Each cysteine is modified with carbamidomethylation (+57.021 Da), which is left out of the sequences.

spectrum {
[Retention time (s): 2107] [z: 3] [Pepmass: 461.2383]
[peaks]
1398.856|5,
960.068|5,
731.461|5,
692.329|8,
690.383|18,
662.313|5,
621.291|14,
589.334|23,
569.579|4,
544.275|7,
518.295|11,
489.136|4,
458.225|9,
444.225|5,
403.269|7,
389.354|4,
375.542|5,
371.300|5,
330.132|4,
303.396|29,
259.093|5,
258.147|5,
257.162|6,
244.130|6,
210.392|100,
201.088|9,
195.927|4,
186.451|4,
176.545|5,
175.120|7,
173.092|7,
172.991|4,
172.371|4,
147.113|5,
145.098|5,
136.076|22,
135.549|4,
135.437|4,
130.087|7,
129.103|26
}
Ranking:
1. KAEEYATADKQK 0.99
PTMs: none
Elemental formula: C59H96N16O22
Calculated mass: 1380.6885 Da
Precursor mass error: +3.3 ppm
Source protein: Heat shock 70 kDa protein cognate 5 (Hsc70-5, P29845)
Organism: Drosophila melanogaster
Neutral mass: 1380.693 Da
Assigned peaks:
y1-H2O+ 129.103
y1-NH3+ 130.087
imm(Y) 136.076
y1+ 147.113
internal ATA 244.130
y2-H2O+ 257.162
y2-NH3+ 258.147
internal AEE 330.132
y3+ 403.269
b4+ 458.225
y4+ 518.295
y5+ 589.334
b5+ 621.291
y6+ 690.383
b6+ 692.329

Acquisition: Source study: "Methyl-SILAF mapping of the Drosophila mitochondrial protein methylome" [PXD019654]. Sample species: Drosophila melanogaster. Peptides were produced with trypsin as the protease. The spectra were recorded with HCD fragmentation.